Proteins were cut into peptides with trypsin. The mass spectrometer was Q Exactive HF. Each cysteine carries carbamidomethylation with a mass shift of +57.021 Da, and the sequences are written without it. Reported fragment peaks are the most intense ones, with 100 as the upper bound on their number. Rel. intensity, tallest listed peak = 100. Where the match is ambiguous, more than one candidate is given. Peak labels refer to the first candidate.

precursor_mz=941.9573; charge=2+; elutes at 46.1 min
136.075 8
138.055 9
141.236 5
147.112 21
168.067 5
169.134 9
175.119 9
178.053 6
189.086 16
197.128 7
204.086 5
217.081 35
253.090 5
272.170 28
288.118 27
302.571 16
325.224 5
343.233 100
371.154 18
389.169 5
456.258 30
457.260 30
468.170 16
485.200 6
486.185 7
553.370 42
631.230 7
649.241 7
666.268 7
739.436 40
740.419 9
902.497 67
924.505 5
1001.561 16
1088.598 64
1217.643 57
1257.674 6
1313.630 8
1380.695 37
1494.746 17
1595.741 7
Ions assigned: no ion series assigned
ID: not identified
Observed mass: 1881.900 Da